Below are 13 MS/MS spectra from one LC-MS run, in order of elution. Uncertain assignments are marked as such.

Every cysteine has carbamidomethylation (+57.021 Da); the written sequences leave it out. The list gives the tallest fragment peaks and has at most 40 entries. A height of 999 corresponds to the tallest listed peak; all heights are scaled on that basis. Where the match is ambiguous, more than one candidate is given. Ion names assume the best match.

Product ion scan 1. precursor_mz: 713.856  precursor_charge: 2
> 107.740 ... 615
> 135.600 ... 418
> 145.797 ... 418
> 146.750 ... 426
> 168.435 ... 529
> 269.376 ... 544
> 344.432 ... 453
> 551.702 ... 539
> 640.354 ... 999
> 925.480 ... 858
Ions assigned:
640.354	y5
925.480	y8 +DAV
ID: SGNDKDAVHTNLR (60%); alternatively other (40%)

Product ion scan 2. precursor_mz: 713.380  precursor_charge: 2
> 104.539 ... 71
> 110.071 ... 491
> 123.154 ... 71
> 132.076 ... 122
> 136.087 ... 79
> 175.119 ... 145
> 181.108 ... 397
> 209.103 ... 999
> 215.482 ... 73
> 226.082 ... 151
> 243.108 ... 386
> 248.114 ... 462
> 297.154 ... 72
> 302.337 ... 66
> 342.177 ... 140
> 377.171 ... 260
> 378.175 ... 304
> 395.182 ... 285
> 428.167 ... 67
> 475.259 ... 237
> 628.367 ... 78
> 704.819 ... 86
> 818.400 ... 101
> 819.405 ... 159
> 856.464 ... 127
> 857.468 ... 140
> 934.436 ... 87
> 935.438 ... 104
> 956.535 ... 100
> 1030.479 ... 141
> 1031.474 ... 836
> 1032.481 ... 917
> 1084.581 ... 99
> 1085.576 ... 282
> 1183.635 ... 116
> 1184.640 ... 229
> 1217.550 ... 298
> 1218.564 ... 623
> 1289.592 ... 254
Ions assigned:
175.119	y1 +R
856.464	y7
1084.581	y9 +EV
243.108	b2 +NQ
342.177	b3 +V
226.082	b2-NH3
857.468	y7 13C
ID: NQVEVVEMPKPR (90%)
Calculated monoisotopic mass: 1424.7446 Da
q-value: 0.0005
Taxon: Aspergillus brasiliensis
Likely interfering peptide: HAWPDVEDAQTR [z=2] - b2 209.103, b3 395.182, y4 475.259, y7 818.400, y9 1030.479

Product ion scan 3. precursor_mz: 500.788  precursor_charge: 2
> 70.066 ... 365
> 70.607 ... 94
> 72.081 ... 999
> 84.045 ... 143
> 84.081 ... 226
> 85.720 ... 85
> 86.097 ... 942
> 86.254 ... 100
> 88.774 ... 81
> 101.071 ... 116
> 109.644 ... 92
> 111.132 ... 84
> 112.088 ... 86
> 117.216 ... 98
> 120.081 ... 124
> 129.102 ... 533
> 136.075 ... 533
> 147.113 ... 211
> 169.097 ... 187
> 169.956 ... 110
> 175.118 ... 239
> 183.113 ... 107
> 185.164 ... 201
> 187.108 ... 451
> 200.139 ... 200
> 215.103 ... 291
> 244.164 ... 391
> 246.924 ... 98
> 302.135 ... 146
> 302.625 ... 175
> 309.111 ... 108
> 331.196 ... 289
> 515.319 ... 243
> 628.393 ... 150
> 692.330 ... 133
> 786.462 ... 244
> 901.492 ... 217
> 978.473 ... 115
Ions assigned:
147.113	y1 +K
244.164	y2 +P
331.196	y3 +S
515.319	y5 +AI
628.393	y6 +I
786.462	y8 +SA
901.492	y9 +D
215.103	b2 +VD
302.135	b3 +S
129.102	y1-H2O
187.108	a2
70.066	P immonium
72.081	V immonium
84.081	K-NH3 immonium
86.097	L/I immonium
ID: VDSAIAISPK (99%)
Calculated monoisotopic mass: 999.5601 Da
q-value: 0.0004
Taxon: Aspergillus brasiliensis

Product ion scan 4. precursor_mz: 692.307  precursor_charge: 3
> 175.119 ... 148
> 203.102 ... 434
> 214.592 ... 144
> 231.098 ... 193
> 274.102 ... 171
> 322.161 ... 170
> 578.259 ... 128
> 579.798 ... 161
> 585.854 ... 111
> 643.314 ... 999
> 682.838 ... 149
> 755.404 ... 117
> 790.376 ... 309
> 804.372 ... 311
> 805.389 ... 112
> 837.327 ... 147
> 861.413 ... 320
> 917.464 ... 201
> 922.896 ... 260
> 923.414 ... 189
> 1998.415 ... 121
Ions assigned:
175.119	y1 +R
643.314	y5
322.161	y5²⁺
790.376	y6 +F
861.413	y7 +A
922.896	y15²⁺
231.098	b2 +TE
203.102	a2
ID: TEPAEHCQNFAFPQNER (90%)
Calculated monoisotopic mass: 2073.8963 Da
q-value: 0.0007
Taxon: Aspergillus brasiliensis

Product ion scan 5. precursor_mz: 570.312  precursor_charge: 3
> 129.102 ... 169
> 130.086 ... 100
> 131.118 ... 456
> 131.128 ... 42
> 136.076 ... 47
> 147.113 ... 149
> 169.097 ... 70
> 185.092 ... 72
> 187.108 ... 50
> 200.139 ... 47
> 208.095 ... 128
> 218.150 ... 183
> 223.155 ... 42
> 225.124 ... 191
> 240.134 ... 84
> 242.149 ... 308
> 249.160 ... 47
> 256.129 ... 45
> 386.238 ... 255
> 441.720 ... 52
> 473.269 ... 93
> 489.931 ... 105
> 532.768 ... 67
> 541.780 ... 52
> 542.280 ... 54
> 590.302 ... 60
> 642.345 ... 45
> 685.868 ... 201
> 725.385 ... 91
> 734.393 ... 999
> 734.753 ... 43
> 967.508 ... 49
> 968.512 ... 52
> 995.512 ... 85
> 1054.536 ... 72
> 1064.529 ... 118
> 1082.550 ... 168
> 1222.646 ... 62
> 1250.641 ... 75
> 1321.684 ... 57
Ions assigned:
147.113	y1 +K
218.150	y2 +A
386.238	y4 +PA
473.269	y5 +S
642.345	y12²⁺
685.868	y13²⁺ +S
734.393	y14²⁺ +P
489.931	y14³⁺
242.149	b2 +LQ
129.102	y1-H2O
130.086	y1-NH3
200.139	y2-H2O
725.385	y14-H2O²⁺
225.124	b2-NH3
169.097	internal-PA
185.092	internal-PS
240.134	internal-PAA
256.129	internal-SPA
ID: LQPSLDREPSISPAAK (90%)
Calculated monoisotopic mass: 1707.9155 Da
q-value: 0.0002
Taxon: Aspergillus brasiliensis

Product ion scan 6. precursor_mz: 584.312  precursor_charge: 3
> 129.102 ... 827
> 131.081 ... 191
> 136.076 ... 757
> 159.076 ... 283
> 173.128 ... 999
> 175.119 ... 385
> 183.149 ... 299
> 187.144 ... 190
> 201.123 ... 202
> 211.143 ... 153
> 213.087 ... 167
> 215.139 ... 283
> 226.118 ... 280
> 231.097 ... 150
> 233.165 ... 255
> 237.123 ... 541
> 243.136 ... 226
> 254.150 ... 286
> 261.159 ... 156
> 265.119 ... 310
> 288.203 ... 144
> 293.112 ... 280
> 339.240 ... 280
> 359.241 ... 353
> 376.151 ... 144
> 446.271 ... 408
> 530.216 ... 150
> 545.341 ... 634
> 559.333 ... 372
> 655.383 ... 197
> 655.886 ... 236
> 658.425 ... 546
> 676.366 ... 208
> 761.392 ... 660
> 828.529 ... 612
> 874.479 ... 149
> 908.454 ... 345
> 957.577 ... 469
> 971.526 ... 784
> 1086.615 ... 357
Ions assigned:
446.271	y4
545.341	y5 +V
658.425	y6 +I
828.529	y8 +GL
957.577	y9 +E
1086.615	y10 +E
159.076	b2 +GT
129.102	y1-H2O
254.150	b3-H2O
131.081	a2
136.076	Y immonium
ID: GTIETYEEGLIVNGKK (90%)
Calculated monoisotopic mass: 1749.9149 Da
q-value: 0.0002
Taxon: Aspergillus brasiliensis

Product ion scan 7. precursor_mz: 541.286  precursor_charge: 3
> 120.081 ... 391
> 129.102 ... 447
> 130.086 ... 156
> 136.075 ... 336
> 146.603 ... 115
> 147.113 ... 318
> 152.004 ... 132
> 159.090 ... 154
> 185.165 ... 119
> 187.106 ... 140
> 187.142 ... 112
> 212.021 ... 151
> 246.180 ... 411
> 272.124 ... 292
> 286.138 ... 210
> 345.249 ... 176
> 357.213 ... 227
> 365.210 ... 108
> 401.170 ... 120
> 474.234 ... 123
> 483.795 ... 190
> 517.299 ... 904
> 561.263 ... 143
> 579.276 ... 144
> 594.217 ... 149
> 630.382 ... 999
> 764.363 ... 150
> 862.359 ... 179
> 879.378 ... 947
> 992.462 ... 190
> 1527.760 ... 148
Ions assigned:
147.113	y1 +K
246.180	y2 +V
345.249	y3 +V
517.299	y5 +GD
630.382	y6 +L
579.276	b5
764.363	b7 +AN
879.378	b8 +D
992.462	b9 +L
129.102	y1-H2O
130.086	y1-NH3
474.234	b4-H2O
561.263	b5-H2O
862.359	b8-NH3
272.124	internal-GDV
286.138	internal-LGD
136.075	Y immonium
ID: KAYESANDLLGDVVK (99%)
Calculated monoisotopic mass: 1620.8359 Da
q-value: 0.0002
Taxon: Aspergillus brasiliensis

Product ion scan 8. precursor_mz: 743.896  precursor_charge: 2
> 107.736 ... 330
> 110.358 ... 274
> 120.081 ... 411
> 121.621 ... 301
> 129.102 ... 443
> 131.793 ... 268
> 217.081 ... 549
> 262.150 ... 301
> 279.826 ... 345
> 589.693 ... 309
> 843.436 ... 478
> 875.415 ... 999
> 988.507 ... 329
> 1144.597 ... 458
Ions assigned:
262.150	y2 +SR
875.415	y8
988.507	y9 +L
1144.597	y11 +GV
ID: GALTGVLPNVSTDSR (90%)
Calculated monoisotopic mass: 1485.7787 Da
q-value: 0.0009
Taxon: Aspergillus brasiliensis

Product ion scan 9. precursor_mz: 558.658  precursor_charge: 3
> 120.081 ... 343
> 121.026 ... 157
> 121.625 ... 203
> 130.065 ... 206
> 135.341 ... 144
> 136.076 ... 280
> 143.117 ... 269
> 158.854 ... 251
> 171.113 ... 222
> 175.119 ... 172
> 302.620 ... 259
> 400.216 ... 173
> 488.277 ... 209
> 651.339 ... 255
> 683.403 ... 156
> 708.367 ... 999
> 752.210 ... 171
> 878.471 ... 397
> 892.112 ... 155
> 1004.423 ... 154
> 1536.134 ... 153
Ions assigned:
175.119	y1 +R
488.277	y4 +EIA
651.339	y5 +Y
708.367	y6 +G
878.471	y8 +GI
171.113	b2 +VA
683.403	b8
143.117	a2
136.076	Y immonium
ID: VALITGGALGIGYEIAR (90%)
Calculated monoisotopic mass: 1672.9512 Da
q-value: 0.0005
Taxon: Aspergillus brasiliensis

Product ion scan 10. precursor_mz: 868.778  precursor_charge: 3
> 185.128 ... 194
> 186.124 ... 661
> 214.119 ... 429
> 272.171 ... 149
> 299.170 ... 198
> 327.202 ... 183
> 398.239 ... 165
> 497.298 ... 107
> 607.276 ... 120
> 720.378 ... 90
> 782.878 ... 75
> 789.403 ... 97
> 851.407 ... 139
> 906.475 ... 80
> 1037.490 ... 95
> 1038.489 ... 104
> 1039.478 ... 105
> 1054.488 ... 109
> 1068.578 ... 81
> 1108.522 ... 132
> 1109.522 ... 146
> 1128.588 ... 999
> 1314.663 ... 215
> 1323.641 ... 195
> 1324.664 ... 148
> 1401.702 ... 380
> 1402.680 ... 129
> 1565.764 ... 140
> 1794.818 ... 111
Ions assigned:
789.403	y6
1128.588	y9 +PEI
1314.663	y10 +W
1401.702	y11 +S
782.878	y12²⁺ +Y
214.119	b2 +NV
327.202	b3 +I
398.239	b4 +A
186.124	a2
185.128	internal-IA
ID: NVIAVALETEYSWPEIEELKDR (90%)
Calculated monoisotopic mass: 2603.3119 Da
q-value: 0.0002
Taxon: Aspergillus brasiliensis

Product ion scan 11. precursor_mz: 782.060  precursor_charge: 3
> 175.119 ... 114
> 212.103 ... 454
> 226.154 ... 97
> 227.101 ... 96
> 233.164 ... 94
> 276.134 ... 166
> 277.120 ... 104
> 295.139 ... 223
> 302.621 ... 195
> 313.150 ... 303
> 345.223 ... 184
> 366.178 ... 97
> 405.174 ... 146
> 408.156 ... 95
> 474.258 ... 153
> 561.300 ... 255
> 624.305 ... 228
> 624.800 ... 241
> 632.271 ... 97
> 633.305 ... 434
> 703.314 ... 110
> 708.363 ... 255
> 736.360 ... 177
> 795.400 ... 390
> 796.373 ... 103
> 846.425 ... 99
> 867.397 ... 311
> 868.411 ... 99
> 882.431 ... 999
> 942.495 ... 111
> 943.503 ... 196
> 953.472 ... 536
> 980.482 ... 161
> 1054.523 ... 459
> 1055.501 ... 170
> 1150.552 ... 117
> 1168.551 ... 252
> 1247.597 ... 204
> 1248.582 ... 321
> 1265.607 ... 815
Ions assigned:
175.119	y1 +R
345.223	y3 +GL
474.258	y4 +E
561.300	y5 +S
708.363	y6 +F
795.400	y7 +S
882.431	y8 +S
953.472	y9 +A
1054.523	y10 +T
1168.551	y11 +N
1265.607	y12 +P
633.305	y12²⁺
736.360	b6
867.397	b7 +M
980.482	b8 +I
1150.552	y11-H2O
1247.597	y12-H2O
1248.582	y12-NH3
624.305	y12-H2O²⁺
624.800	y12-NH3²⁺
212.103	internal-PN
276.134	internal-FQ
277.120	internal-EF
295.139	internal-PNT-H2O
313.150	internal-PNT
405.174	internal-FQE
408.156	internal-EFM
ID: LAFQEFMIVPNTASSFSEGLR (99%)
Calculated monoisotopic mass: 2343.1569 Da
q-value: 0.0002
Taxon: Aspergillus brasiliensis

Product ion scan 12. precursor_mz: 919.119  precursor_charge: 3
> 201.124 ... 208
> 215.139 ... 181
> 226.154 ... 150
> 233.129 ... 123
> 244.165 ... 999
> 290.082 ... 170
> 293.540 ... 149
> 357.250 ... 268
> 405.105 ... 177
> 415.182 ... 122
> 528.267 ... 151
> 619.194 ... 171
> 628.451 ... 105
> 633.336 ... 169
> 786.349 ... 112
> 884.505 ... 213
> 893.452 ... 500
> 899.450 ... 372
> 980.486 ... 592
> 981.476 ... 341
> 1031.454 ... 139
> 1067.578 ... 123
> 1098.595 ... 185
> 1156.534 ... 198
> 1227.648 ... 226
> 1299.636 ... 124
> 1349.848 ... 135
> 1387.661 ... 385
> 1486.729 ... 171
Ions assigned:
244.165	y2 +PK
357.250	y3 +I
884.505	y8
1098.595	y10 +DV
1227.648	y11 +E
1387.661	y12 +C
1486.729	y13 +V
201.124	b2 +VT
899.450	b9
1156.534	b11 +PC
226.154	y2-H2O
215.139	internal-TL
290.082	internal-CE
405.105	internal-CED
415.182	internal-DIDA
ID: VTLELGGNDPCIVCEDVDIDAIIPK (90%)
Calculated monoisotopic mass: 2754.3456 Da
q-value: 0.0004
Taxon: Aspergillus brasiliensis

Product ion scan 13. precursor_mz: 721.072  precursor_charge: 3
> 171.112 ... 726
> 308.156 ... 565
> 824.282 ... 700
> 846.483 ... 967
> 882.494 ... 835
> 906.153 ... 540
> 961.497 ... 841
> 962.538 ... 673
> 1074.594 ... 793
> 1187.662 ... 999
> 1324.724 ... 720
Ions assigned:
846.483	y7
961.497	y8 +D
1074.594	y9 +L
1187.662	y10 +L
1324.724	y11 +H
171.112	b2 +GL
ID: GLLDPLEVHLLDFPNISIR (90%)
Calculated monoisotopic mass: 2160.1943 Da
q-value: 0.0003
Taxon: Aspergillus brasiliensis

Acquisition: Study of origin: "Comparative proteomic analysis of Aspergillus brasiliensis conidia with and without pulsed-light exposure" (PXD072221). Organism: Aspergillus brasiliensis CBS 101740. Proteins briefly migrated in SDS-PAGE, excised as a single band, cysteines alkylated, trypsin digested; label-free LC-MS/MS on a Q Exactive HF. Sample details: strain: CBS 101740; material: conidia; treatment: pulsed light; dose: 1.24 J/cm2. Enzymatic digestion was performed using trypsin. Instrument = Q Exactive HF.